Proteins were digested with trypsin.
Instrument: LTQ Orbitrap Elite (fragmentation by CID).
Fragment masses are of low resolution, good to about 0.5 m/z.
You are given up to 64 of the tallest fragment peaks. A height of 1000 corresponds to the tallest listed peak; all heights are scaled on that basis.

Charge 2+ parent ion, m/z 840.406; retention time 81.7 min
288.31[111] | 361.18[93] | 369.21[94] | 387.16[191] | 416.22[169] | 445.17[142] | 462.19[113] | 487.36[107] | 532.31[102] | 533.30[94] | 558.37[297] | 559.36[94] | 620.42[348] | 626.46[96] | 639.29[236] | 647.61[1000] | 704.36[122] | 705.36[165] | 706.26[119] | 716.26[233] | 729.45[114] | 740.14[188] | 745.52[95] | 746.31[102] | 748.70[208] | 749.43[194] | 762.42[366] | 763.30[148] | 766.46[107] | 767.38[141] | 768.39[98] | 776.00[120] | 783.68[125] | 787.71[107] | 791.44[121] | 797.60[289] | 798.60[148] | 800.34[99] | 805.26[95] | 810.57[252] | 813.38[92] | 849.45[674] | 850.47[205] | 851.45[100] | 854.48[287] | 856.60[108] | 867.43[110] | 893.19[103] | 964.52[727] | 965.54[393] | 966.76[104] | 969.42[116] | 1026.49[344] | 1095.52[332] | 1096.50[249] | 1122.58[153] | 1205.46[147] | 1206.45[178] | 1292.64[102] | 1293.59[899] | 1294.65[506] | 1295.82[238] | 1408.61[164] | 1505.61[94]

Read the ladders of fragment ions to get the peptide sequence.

For the precursor at m/z 840.406 in charge state 2+, the neutral mass is 1678.797 Da.

y fragments, read from the C-terminus, starting with one water and one proton (19.018):
y2 288.31: +269.29 = a gap (could be L/I + R, in either order)
y3 416.22: +127.91 = K/Q
y4 487.36: +71.14 = A
y5 558.37: +71.01 = A
y6 705.36: +146.99 = F
y7 762.42: +57.06 = G
y8 849.45: +87.03 = S
y9 964.52: +115.07 = D
y10 1095.52: +131.00 = M
y12 1293.59: +198.07 = a gap (could be P + T, or V + V, in either order)
y13 1408.61: +115.02 = D
Delta (MH+ - last y): 271.19 = a gap (could be D + R, in either order)

b ladder (N-terminus first), start = proton (1.007):
b 387.16: +386.15 = unidentified residues
b 716.26: +329.10 = unidentified residues
b 1122.58: +406.32 = unidentified residues
b 1505.61: +383.03 = unidentified residues
Interval from the last b ion to the full peptide (MH+ less H2O): 156.18 = R

b 1505.61 plus y 288.31 differs from the neutral mass plus two protons by 113.11 = L/I

Sequence with mass gaps: <271.19>D<198.07>MDSGFAA(K/Q)LR. Each L may be isoleucine.

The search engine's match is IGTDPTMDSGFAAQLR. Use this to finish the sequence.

- IGT: calculated 271.153, observed 271.19
- PT: calculated 198.100, observed 198.07
Whole peptide: calculated 1678.798 Da, measured 1678.797.

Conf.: 99%
Peaks accounted for:
288.31 y2+
416.22 y3+
487.36 y4+
558.37 y5+
705.36 y6+
762.42 y7+
849.45 y8+
964.52 y9+
1095.52 y10+
1293.59 y12+
647.61 y12++
1408.61 y13+
387.16 b4+
716.26 b7+
1122.58 b11+
1505.61 b15+
369.21 b4-H2O+
813.38 b8-H2O+
559.36 y5+ isotope
763.30 y7+ isotope
850.47 y8+ isotope
965.54 y9+ isotope
1096.50 y10+ isotope
1294.65 y12+ isotope